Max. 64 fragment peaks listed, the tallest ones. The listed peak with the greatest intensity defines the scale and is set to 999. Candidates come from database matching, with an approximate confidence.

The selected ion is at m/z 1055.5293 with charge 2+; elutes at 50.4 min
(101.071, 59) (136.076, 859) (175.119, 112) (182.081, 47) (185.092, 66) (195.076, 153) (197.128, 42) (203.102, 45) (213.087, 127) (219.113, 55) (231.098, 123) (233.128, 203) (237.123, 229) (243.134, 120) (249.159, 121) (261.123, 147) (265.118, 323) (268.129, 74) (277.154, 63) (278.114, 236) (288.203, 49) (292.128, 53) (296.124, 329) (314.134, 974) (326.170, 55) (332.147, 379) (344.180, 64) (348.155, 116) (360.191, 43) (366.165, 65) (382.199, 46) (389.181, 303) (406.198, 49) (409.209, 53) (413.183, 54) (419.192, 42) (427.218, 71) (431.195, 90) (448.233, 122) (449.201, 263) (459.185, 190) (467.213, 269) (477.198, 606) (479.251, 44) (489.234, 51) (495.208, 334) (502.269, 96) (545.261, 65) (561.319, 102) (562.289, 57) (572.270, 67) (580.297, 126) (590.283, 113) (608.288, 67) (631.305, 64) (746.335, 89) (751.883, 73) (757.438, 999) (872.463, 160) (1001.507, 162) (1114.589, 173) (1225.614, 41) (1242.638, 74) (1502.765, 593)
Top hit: ETTYIPYQLEDPVLC(cam)LR
Match confidence: 0.99
Mods: carbamidomethylation on C15; Chemical formula: C95H148N22O30S; Monoisotopic mass: 2109.0452 Da; Mass error: -0.6 ppm; Matched intensity: 80%; Cleavages seen: 13 of 16; Species: Salmo salar; Measured neutral mass: 2109.044 Da; Residues the ladder does not order: E1-T2, P6-Y7, P12-V13
Peak assignments: 101.071 imm(Q), 136.076 imm(Y), 175.119 y1, 197.128 int(PV), 203.102 a2, 213.087 b2-H2O, 231.098 b2, 233.128 int(PY-CO), 237.123 int(TY-CO), 243.134 int(LE), 249.159 int(YI-CO), 261.123 int(PY), 265.118 int(TY), 277.154 int(YI), 288.203 y2, 292.128 int(YQ), 314.134 b3-H2O, 332.147 b3, 348.155 int(TTY-H2O), 366.165 int(TTY), 389.181 int(PYQ), 448.233 y3, 467.213 a4, 477.198 b4-H2O, 479.251 int(TTYI), 495.208 b4, 502.269 int(IPYQ), 561.319 y4, 580.297 a5, 590.283 b5-H2O, 608.288 b5, 631.305 int(PYQLE), 746.335 int(PYQLED), 751.883 y12++, 757.438 y6, 872.463 y7, 1001.507 y8, 1114.589 y9, 1225.614 y10-NH3, 1242.638 y10, 1502.765 y12

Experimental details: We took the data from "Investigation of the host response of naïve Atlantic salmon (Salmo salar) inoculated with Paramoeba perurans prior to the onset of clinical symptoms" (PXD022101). The analysed material came from Salmo salar. Naive Atlantic salmon were challenged with the amoeba Paramoeba perurans, the cause of amoebic gill disease, and gill and serum were sampled from unchallenged controls and at 2, 3, 4, 7, 9, 11 and 14 days post-inoculation (four fish per timepoint). Label-free proteomics compared each timepoint with naive controls to characterise the early host immune response. This deposit holds serum runs only. Sample conditions: material: blood serum. For digestion, trypsin was used. Which instrument and fragmentation? Q Exactive and HCD.